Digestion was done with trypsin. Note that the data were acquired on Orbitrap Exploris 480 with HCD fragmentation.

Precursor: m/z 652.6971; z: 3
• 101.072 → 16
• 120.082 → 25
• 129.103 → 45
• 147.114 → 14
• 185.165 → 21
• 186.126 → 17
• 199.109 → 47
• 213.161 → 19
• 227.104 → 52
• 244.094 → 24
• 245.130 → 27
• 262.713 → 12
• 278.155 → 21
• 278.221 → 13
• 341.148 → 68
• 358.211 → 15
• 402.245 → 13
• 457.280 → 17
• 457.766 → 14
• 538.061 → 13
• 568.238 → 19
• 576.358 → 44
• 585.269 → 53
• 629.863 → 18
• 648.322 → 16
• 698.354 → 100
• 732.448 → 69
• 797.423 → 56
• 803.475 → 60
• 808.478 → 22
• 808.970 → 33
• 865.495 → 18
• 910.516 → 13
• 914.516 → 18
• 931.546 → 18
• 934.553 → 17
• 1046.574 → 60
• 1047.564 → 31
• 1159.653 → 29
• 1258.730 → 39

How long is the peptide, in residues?
Residue count: 18.

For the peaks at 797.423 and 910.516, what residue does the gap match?
The difference is 113.093, which corresponds to leucine or isoleucine (L/I), residue mass 113.084.

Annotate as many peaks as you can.
101.07 (imm. Q); 120.08 (imm. F); 129.10 (y1-H2O); 147.11 (y1); 185.17 (int. IV-CO); 186.13 (int. GK); 199.11 (a2); 213.16 (int. IV); 227.10 (b2); 244.09 (int. EN); 245.13 (int. PF); 278.16 (y2); 341.15 (b3); 358.21 (y7-NH3++); 402.25 (y8++); 457.77 (y9-NH3++); 568.24 (b5-NH3); 576.36 (y5); 585.27 (b5); 629.86 (y12++); 698.35 (b6); 732.45 (y7); 797.42 (b7); 808.48 (y15++); 865.50 (y16++); 910.52 (b8); 914.52 (y9-NH3); 931.55 (y9); 1046.57 (y10); 1159.65 (y11); 1258.73 (y12)

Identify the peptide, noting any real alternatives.
PENPFIVLDQAGVGKLMK
Reliability: high
Could also be: none in contention

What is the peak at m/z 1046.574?
The peak at m/z 1046.574 comes from y10, that is, the last 10 residues (DQAGVGKLMK), charge 1+.

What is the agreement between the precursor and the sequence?
Computed m/z 652.6923, giving +7.4 ppm error.

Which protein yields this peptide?
Pyruvate, phosphate dikinase (SAMN02745219_00017, A0A1M6A5N3, Desulfofundulus thermosubterraneus), residues 802 to 819.